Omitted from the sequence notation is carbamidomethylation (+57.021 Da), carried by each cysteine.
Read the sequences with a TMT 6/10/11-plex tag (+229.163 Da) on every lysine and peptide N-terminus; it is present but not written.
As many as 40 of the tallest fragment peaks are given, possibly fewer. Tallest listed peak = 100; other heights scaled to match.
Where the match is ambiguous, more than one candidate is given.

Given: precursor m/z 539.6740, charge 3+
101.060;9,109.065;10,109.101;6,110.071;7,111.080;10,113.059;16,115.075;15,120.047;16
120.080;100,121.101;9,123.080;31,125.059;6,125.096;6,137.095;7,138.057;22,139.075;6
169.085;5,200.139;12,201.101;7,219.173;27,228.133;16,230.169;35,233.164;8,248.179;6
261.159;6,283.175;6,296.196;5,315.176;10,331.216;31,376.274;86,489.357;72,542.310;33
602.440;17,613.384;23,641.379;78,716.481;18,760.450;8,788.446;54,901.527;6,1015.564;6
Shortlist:
1. TPGGVFLNLLK (99%)
Modified residues: only the fixed ones | Chemical formula: C71[13C]8H131N15[15N]2O18 | Mass error: -4.0 ppm | Bonds covered: 8 of 10 | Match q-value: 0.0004 | From protein: Phosphorylated adapter RNA export protein (Phax, Q9JJT9) | Location: 275-285 | Species: Mus musculus | Stretches of unproven order: P2-G4
Peak identities:
376.274: y_1
489.357: y_2
602.440: y_3
716.481: y_4
331.216: b_1
542.310: b_4
641.379: b_5
788.446: b_6
901.527: b_7
1015.564: b_8
613.384: a_5
760.450: a_6
200.139: LN-CO internal
228.133: LN internal
233.164: FL-CO internal
261.159: FL internal
120.080: imm(F)
230.169: intact tag

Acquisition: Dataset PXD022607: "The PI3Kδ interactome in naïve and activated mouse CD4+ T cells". Organism of origin: Mus musculus. Sample details: material: CD4+ T cell blasts; extract: streptavidin affinity purification; mixed: p110δ-AviTag vs control pull-down, unstimulated vs TCR-stimulated. Proteolysis: trypsin. Fragmentation by HCD; spectra measured on Q Exactive Plus.